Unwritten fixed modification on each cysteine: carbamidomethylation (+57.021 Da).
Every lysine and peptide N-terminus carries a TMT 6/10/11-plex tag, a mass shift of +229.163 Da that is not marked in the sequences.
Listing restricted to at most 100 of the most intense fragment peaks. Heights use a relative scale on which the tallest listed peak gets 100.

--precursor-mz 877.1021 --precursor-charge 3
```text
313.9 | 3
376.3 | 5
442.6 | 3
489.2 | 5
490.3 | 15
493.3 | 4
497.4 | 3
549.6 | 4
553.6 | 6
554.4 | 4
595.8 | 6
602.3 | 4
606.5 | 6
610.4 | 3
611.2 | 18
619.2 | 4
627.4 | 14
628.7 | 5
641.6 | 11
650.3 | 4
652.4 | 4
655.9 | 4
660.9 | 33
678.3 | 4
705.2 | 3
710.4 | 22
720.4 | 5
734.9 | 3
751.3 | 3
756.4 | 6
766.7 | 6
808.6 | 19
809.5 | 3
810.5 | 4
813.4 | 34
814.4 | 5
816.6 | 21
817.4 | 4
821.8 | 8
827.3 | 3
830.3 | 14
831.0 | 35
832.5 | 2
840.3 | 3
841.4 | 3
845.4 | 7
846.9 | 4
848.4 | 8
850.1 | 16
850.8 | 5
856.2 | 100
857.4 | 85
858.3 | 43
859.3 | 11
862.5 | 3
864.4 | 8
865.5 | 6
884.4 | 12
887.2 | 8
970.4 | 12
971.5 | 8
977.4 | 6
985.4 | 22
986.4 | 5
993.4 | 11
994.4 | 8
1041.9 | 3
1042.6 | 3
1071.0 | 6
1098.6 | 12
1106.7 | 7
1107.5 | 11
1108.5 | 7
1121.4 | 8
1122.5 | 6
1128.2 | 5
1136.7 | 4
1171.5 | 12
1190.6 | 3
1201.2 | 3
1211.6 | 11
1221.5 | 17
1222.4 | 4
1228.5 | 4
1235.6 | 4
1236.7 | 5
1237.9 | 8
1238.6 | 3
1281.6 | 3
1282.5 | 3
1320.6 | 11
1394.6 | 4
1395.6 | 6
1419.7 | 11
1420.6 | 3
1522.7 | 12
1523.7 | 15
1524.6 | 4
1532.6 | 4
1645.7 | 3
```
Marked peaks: 554.4 y_9^2+; 650.3 b_3; 660.9 y_16^3+; 751.3 b_4; 830.3 b_11^2+; 840.3 y_7-17; 857.4 y_7; 858.3 y_7 iso1; 864.4 b_5; 970.4 y_8; 971.5 y_8 iso1; 985.4 b_14^2+; 993.4 b_6; 994.4 b_6 iso1; 1106.7 b_16^2+; 1107.5 y_9; 1108.5 y_9 iso1; 1121.4 b_7; 1122.5 b_7 iso1; 1171.5 b_17^2+; 1235.6 y_10; 1281.6 b_8; 1282.5 b_8 iso1; 1394.6 b_9; 1522.7 b_10
Interpretation: EYQTLEQCLQHIPVNEENR
Match confidence: 0.99
Other possibilities: nothing close
Mods: only the fixed ones | Elemental formula: C109[13C]4H178N31[15N]O38S | Precursor error: +1.5 ppm | Share of listed intensity explained: 34% | Bond coverage: 13 of 18 | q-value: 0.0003 | From protein: Peptide chain release factor 1, mitochondrial (MTRF1, O75570) | Organism: Homo sapiens | Precursor neutral mass: 2628.284 Da

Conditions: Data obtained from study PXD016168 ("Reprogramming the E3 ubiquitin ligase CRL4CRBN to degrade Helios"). Species of origin: Homo sapiens. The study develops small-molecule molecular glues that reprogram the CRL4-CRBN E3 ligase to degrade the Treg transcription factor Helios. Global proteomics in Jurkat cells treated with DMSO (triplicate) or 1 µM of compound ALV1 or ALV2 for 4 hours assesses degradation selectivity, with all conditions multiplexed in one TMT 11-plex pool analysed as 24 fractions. The sample: run type: fraction series; strain: Jurkat; material: cells; health: T-cell acute lymphoblastic leukemia cell line; time: 4 hours; tmt channels: vehicle (DMSO) x3, ALV1 1 µM, ALV2 1 µM; fraction: 5. Digestion: trypsin. Measured on Orbitrap Fusion Lumos (CID). Low-resolution MS/MS; allow 0.5 m/z on fragment masses.